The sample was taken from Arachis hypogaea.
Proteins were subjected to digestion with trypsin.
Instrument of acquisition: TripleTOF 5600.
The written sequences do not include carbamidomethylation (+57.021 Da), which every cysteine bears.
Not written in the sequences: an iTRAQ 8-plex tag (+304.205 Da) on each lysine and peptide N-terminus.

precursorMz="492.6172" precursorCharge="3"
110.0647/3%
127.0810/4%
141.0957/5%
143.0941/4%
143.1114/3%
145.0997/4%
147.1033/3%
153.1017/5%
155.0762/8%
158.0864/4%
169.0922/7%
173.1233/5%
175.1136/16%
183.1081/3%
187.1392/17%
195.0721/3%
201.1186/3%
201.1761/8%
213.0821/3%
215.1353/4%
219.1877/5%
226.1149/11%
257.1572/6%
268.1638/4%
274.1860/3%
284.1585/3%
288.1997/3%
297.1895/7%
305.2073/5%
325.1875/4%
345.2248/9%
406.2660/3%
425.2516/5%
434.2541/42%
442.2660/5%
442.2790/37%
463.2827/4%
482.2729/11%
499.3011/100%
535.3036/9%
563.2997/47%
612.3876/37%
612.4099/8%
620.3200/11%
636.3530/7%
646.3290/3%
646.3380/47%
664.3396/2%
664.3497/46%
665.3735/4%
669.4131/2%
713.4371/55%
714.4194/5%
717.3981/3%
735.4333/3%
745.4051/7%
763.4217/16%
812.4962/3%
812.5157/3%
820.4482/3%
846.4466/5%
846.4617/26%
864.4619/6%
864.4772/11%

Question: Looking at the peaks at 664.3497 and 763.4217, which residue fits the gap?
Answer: The gap is 99.0720, which matches valine (V), residue mass 99.0684.

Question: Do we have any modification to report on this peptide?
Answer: None to report.

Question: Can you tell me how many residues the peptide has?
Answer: It contains 11 residues.

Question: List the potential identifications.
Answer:
1) EETVTLGPAVR [0.99]

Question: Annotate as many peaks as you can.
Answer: y2-NH3 257.1572, y2 274.1860, int. GPAV 325.1875, y3 345.2248, a1 406.2660, y4-NH3 425.2516, b1 434.2541, y4 442.2790, y5-NH3 482.2729, y5 499.3011, a2 535.3036, b2 563.2997, y6 612.3876, a3 636.3530, b3-H2O 646.3380, b3 664.3497, y7 713.4371, b4-H2O 745.4051, b4 763.4217, y8 812.4962, b5-H2O 846.4466, b5 864.4619

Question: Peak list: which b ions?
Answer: b1, b2, b3, b4 and b5.

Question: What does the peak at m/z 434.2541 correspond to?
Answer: Assignment for m/z 434.2541: b1, i.e. the first residue (E), charge 1+.

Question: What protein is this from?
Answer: 40S ribosomal protein S14 (Ahy_B03g062102, A0A444ZT52), residues 44 to 54; the same sequence is also encoded elsewhere (other genes: 1).